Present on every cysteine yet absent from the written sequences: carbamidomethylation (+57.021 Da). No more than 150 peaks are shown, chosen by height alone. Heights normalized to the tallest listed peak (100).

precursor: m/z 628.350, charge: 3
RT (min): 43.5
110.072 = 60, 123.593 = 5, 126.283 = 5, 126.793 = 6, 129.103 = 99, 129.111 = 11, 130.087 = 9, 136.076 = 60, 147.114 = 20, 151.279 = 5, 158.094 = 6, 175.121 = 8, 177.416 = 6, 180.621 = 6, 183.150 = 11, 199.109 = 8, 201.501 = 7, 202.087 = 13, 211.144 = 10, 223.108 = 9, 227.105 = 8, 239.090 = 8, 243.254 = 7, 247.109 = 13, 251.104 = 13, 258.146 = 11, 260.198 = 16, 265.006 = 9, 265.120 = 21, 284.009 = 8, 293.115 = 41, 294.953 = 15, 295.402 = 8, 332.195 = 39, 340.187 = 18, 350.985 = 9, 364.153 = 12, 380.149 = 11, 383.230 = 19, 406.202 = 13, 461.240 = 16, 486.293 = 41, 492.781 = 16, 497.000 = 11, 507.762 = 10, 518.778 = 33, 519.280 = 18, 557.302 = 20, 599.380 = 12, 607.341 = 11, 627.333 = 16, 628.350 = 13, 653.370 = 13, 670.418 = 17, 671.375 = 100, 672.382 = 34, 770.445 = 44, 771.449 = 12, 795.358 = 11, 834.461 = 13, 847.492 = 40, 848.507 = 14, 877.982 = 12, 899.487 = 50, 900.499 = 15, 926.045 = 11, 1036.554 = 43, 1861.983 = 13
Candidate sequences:
1. KSYEILLHEVPIEGQK | almost certain
Modified residues: none | Chemical formula: C86H139N21O26 | Protein match: Krev interaction trapped protein 1 (KRIT1, O00522) | Residues: 31-46 | Neutral mass: 1882.028 Da
Fragment annotation: 110.072 -> immonium H, 129.103 -> y1-18, 130.087 -> y1-17, 136.076 -> immonium Y, 147.114 -> y1, 183.150 -> int. PI-28, 199.109 -> b2-17, 211.144 -> int. PI, 223.108 -> int. SY-28, 251.104 -> int. SY, 258.146 -> y2-17, 265.120 -> int. YE-28, 293.115 -> int. YE, 332.195 -> y3, 340.187 -> int. PIE, 380.149 -> int. SYE, 406.202 -> int. YEI, 461.240 -> y4, 492.781 -> b8^2+, 518.778 -> y9^2+, 519.280 -> int. YEIL, 557.302 -> b9^2+, 628.350 -> prec^3+, 653.370 -> y6-18, 671.375 -> y6, 672.382 -> y6 M+1, 770.445 -> y7, 771.449 -> y7 M+1, 834.461 -> y14^2+, 847.492 -> b7, 877.982 -> y15^2+, 899.487 -> y8, 1036.554 -> y9

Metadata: This one is from Homo sapiens. Ion dissociation was performed by HCD.